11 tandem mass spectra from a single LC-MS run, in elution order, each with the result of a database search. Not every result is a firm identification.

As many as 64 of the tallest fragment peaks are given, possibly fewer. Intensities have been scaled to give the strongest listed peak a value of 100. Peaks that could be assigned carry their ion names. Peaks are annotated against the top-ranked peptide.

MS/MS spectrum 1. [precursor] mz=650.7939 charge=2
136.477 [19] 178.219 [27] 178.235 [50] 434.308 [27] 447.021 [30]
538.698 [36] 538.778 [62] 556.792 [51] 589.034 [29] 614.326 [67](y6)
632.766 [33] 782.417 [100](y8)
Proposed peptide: EC[Carbamidomethyl]NNPAPQQGGK selected as M+1 (60%)

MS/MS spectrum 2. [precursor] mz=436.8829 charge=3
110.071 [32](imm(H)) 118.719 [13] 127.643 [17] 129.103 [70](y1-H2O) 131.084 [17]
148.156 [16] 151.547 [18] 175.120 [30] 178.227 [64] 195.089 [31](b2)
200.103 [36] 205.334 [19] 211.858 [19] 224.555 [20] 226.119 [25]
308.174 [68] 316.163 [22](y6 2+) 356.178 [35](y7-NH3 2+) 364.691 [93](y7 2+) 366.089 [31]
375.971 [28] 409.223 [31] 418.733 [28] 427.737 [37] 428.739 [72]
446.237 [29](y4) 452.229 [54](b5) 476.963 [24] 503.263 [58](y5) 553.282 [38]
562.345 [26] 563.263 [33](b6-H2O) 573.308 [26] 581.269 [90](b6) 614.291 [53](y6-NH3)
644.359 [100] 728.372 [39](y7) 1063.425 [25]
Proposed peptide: HGSLGEPQGNQGK (99%)
PTMs: none; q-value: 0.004

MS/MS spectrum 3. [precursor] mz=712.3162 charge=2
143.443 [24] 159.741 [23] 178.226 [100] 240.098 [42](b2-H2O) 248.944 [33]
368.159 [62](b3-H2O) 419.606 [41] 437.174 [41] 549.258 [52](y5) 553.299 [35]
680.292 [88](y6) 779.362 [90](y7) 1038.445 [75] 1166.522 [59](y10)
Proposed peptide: EQQC[Carbamidomethyl]VVMAEN[Deamidated]SK (80%)

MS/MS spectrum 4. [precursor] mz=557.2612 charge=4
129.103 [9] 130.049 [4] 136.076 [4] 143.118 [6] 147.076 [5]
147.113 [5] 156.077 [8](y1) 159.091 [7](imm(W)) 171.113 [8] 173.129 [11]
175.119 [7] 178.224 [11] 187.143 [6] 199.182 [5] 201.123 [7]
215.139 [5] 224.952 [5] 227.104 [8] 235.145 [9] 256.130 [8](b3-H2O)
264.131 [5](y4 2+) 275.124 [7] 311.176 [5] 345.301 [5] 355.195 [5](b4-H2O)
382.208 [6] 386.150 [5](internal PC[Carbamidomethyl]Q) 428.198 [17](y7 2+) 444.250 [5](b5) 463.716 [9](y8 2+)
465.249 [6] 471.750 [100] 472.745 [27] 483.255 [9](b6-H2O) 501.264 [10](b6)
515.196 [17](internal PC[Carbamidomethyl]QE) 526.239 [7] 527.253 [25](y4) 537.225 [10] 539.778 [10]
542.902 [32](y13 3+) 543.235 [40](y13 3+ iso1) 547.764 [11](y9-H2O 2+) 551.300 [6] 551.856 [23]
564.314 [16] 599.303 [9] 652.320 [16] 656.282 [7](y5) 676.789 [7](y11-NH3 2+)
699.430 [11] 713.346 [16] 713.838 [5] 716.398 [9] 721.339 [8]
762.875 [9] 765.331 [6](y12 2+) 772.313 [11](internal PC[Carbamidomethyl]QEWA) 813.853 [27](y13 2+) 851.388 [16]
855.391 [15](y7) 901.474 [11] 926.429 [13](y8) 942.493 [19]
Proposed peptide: ATTVAGVPC[Carbamidomethyl]QEWAAQEPHHH (90%)
PTMs: carbamidomethylation on C9; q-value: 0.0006

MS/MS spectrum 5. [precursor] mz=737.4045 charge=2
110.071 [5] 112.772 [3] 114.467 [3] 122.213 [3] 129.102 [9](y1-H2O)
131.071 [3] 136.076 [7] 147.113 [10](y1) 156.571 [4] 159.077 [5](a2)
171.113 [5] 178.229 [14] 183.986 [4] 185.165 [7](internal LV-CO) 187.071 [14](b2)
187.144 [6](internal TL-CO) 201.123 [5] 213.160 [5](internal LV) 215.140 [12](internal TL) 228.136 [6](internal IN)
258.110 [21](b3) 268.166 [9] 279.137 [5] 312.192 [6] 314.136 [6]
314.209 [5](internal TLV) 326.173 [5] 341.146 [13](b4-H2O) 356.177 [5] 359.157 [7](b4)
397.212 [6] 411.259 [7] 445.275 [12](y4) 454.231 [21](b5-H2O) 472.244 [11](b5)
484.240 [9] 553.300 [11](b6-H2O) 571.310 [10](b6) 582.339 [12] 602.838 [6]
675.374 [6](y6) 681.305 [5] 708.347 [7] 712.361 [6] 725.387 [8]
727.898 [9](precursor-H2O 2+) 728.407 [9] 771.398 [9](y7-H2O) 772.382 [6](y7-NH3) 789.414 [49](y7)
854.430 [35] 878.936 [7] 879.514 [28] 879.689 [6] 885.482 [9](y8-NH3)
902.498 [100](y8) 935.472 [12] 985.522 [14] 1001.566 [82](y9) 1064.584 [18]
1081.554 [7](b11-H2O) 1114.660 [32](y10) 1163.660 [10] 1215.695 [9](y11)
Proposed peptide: GEATLVINTEANLK selected as M+1 (99%)
PTMs: none; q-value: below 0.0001

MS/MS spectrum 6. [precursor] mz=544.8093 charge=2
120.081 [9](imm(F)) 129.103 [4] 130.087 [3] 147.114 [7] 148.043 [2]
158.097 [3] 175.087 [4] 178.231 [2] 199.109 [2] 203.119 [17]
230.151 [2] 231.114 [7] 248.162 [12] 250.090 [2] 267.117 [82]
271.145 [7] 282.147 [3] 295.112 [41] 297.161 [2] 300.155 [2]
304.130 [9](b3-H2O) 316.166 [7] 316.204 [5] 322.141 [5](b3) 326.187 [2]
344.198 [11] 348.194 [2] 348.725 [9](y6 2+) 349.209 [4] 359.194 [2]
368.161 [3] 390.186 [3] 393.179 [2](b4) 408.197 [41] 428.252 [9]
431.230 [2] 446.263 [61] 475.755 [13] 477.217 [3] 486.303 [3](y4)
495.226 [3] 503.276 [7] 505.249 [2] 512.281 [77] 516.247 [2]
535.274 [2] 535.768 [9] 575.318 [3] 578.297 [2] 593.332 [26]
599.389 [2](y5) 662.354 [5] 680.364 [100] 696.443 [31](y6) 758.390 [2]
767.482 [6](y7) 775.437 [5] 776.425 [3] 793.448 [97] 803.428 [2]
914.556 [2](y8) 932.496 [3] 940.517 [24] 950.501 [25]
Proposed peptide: SSFAPITLPR (70%)

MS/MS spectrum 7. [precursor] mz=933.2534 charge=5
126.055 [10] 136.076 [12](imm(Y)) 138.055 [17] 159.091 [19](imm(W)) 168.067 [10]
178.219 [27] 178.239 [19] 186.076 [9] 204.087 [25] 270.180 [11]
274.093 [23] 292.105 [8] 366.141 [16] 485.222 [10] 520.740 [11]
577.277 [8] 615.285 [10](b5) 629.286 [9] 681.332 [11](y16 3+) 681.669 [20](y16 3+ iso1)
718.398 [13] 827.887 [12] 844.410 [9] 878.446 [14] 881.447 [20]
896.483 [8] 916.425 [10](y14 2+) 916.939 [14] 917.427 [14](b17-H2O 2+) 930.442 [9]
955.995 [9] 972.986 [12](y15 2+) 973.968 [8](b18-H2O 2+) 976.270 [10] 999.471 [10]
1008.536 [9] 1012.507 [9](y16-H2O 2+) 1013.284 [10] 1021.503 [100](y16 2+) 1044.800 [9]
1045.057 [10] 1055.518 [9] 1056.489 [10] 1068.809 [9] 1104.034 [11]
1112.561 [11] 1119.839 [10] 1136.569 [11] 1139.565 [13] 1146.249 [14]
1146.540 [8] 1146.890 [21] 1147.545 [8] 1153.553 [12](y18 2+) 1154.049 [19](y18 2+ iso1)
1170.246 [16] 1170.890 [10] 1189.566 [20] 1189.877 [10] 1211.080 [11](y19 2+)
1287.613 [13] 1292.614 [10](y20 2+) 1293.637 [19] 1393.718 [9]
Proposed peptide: GLWEEVAPTLPDSHFDGILYDTYPLSEETWHTHQFNFIR selected as M+1 (60%)

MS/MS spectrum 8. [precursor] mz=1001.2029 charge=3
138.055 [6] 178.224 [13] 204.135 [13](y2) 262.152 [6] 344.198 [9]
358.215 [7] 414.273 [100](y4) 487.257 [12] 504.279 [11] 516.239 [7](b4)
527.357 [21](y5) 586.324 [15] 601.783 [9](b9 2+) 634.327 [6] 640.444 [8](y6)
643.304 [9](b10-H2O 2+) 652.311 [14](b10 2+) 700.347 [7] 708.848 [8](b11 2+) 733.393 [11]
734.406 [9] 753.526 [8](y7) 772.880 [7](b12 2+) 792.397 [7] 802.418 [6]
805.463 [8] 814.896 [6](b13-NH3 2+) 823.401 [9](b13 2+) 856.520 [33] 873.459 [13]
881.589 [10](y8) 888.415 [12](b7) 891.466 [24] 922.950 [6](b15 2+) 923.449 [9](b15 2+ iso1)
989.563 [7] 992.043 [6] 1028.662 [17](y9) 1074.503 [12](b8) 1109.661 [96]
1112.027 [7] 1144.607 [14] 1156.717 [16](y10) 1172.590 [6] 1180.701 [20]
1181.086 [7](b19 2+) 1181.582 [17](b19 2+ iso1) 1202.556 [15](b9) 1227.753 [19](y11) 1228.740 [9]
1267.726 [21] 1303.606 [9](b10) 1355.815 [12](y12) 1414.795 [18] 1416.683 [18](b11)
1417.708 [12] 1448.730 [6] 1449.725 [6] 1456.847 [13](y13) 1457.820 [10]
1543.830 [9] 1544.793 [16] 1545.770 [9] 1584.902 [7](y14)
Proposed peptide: AC[Carbamidomethyl]QRPQFWQTLQTQAQFQLLLPLGK selected as M+1 (99%)
PTMs: carbamidomethylation on C2; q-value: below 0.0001

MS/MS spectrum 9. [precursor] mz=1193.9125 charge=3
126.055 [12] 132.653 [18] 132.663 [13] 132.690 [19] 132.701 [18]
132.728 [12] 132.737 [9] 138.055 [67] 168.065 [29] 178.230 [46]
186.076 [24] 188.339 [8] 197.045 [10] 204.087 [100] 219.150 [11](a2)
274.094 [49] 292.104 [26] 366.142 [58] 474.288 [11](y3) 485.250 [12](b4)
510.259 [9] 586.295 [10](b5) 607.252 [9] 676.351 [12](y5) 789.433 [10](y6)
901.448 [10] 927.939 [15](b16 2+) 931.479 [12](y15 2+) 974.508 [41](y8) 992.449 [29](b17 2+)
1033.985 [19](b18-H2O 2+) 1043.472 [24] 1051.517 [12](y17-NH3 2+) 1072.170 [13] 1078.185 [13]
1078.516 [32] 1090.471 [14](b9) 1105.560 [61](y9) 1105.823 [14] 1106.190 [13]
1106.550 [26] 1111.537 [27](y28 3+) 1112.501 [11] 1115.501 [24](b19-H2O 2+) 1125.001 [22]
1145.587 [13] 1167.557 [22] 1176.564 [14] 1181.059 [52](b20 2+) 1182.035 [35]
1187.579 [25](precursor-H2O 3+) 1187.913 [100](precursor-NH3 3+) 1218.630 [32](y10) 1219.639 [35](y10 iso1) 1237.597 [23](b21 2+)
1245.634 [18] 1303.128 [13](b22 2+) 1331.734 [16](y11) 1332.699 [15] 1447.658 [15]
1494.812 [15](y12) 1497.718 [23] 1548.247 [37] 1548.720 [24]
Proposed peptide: FVTHTTC[Carbamidomethyl]QDSLGLQEHETYLIMGQISDLWR selected as M+1 (70%) / FVTHTTC[Carbamidomethyl]QDSLGLQ[Deamidated]EHETYLIMGQISDLWR (15%)
Either deamidation, or the instrument picked a heavier isotope.

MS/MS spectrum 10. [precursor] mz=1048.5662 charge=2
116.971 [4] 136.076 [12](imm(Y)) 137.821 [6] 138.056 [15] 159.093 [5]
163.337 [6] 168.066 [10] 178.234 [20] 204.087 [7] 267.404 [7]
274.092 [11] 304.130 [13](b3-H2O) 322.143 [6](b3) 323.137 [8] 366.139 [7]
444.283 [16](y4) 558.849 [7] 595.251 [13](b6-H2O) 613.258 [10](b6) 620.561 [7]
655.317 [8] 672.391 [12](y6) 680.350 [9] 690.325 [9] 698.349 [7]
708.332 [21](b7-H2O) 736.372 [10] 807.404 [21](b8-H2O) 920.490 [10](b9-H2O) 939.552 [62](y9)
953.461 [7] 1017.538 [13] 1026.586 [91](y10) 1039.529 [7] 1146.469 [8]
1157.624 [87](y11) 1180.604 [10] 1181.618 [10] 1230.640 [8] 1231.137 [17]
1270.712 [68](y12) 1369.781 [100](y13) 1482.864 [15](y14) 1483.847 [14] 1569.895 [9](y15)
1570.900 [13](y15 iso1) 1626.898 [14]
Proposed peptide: ASYFGSIVLMSPAVIDSPLK selected as M+1 (99%)
PTMs: none; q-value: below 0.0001

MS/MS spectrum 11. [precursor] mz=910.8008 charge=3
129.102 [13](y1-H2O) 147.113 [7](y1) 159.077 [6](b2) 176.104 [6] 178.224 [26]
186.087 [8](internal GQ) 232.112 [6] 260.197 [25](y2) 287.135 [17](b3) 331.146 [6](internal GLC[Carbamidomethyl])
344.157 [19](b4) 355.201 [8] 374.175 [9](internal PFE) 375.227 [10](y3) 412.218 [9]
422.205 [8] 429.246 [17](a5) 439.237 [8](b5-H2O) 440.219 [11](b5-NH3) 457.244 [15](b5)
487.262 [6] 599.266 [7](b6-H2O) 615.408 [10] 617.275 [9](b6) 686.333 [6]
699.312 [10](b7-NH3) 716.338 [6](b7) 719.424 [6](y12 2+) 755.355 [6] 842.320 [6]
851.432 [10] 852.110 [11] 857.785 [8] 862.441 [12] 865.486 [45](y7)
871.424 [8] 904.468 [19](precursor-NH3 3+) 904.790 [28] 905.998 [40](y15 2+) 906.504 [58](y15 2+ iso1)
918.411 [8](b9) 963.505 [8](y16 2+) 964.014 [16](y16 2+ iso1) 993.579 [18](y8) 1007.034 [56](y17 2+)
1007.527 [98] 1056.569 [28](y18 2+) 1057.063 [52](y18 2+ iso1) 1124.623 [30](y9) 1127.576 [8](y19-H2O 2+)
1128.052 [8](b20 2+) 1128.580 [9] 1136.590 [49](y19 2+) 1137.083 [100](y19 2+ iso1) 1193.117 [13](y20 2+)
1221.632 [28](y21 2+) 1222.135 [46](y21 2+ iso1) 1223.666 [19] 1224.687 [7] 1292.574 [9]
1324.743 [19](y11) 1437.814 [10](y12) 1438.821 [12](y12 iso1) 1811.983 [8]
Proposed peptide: TGQGLC[Carbamidomethyl]VSDPFELTVMKPFFVDLK selected as M+2 (99%)
PTMs: carbamidomethylation on C6; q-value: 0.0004

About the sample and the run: Proteins were cut into peptides with trypsin. Acquired on Orbitrap Fusion Lumos with HCD.